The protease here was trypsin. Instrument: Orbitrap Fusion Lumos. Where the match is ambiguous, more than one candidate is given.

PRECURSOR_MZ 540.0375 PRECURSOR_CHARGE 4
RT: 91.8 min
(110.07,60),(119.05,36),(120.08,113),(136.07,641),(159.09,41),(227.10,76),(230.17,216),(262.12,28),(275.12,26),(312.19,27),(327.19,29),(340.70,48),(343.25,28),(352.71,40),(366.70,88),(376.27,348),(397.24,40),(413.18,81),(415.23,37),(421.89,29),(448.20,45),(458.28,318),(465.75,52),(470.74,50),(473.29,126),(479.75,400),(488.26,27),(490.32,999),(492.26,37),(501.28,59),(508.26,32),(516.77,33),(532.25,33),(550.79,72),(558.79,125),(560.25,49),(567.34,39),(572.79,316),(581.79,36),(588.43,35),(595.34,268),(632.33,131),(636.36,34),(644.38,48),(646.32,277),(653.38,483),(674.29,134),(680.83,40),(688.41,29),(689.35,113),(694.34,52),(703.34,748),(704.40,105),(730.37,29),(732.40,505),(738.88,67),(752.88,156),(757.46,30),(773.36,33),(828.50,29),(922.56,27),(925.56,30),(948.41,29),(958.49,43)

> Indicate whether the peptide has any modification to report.
Yes - a TMT 6/10/11-plex tag on the N-terminus and a TMT 6/10/11-plex tag on K13.

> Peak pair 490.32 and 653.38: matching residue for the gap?
Spacing 163.06 -> tyrosine (Y), residue mass 163.06.

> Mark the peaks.
mz,ion
376.27,y1 +K(+229.16)
490.32,y2 +N
653.38,y3 +Y
327.19,y3++
343.25,b1 +(+229.16)-L
458.28,b2 +D
595.34,b3 +H
732.40,b4 +H
366.70,b4++
415.23,b5++ +P
958.49,b6 +E
479.75,b6++
572.79,b7++ +W
646.32,b8++ +F
703.34,b9++ +N
752.88,b10++ +V
473.29,y2-NH3
636.36,y3-NH3
470.74,b6-H2O++
694.34,b9-H2O++
567.34,a3
704.40,a4
227.10,PE internal
262.12,FN internal
275.12,HH internal
413.18,PEW internal
448.20,WFN internal
560.25,PEWF internal
674.29,PEWFN internal
773.36,PEWFNV internal
110.07,imm H
120.08,imm F
136.07,imm Y
159.09,imm W
230.17,whole tag

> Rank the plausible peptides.
1. (+229.16)-LDHHPEWFNVYNK(+229.16), probability 99%

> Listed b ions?
b1, b2, b3, b4, b5, b6, b7, b8, b9 and b10.

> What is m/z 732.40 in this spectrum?
The ion b4 accounts for m/z 732.40: the first 4 residues (LDHH), charge 1+.

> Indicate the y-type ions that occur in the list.
y1, y2 and y3.